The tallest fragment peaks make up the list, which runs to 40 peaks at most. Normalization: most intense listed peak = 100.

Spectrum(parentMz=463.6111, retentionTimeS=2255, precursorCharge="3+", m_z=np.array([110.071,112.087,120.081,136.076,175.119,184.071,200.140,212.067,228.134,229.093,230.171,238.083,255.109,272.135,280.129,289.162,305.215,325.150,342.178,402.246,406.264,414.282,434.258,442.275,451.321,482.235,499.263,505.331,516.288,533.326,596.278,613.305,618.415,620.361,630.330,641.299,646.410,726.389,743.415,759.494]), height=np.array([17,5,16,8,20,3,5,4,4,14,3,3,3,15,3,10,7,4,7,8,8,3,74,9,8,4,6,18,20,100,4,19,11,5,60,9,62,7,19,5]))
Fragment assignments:
R-NH3 immonium 112.09
y1 175.12
int(IN-CO) 200.14
int(IN) 228.13
int(NN) 229.09
y2-NH3 272.14
y2 289.16
cleaved tag 305.22
int(INN) 342.18
y3 402.25
a1 406.26
b1 434.26
y4-NH3 499.26
a2 505.33
y4 516.29
b2 533.33
y5-NH3 613.31
a3 618.42
y5 630.33
b3 646.41
y6-NH3 726.39
y6 743.42
b4 759.49
Best match: (tmtpro)-EVLINNINR (confidence 99%)
Formula: C54[13C]7H106N16[15N]2O18 | Theoretical neutral mass: 1387.8108 Da | Error: +0.5 ppm | Explained intensity: 83% | Bonds covered: 8 of 8 | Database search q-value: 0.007 | Source protein: Eukaryotic translation initiation factor 2 subunit 1 (EIF2S1, P05198) | Taxon: Homo sapiens | Precursor neutral mass: 1387.811 Da

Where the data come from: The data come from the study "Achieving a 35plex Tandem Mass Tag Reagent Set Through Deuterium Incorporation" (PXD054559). The origin of the sample is Homo sapiens. Cell lysis in 8 M urea/EPPS, reduction (TCEP), alkylation (iodoacetamide), chloroform-methanol precipitation, Lys-C/trypsin digestion, TMTpro/TMTproD labelling with bridge channel, pooling, Sep-Pak desalting; Orbitrap Exploris 480 / Eclipse LC-MS/MS. Sample conditions: material: cells. enzyme=trypsin. Fragmentation by HCD.